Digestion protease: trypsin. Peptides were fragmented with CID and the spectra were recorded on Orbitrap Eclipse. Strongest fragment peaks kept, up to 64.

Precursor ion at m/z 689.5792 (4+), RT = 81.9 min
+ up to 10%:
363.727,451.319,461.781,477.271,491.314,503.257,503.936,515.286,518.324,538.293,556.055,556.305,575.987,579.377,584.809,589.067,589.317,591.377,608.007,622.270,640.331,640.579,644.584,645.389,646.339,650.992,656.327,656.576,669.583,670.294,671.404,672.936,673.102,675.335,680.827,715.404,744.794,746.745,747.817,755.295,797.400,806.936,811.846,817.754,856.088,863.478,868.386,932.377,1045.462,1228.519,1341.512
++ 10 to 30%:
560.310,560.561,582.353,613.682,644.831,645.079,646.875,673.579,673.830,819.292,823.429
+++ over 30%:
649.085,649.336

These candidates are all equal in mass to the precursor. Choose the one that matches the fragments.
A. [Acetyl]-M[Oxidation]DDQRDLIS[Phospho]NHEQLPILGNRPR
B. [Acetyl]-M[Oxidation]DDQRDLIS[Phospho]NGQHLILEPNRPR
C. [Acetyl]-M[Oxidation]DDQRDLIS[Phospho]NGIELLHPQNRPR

Choice A ([Acetyl]-M[Oxidation]DDQRDLIS[Phospho]NHEQLPILGNRPR). Matched b and y ion counts: 12 for A, 9 for B and 9 for C.

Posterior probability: 0.99
What each peak is:
461.781,y8 2+
477.271,y12 3+
515.286,y13 3+
518.324,y9 2+
582.353,y10 2+
646.339,y16 3+
646.875,y11 2+
673.579,precursor-CH4SO 4+
673.830,precursor-CH4SO 4+ isotope
715.404,y12 2+
747.817,b12-H3PO4 2+
755.295,b6-CH4SO
806.936,y14-H3PO4 2+
811.846,b13-H3PO4 2+
819.292,b6
856.088,y21 3+
863.478,y15-H3PO4 2+
868.386,b14-H3PO4 2+
932.377,b7
1045.462,b8
1228.519,b10-H3PO4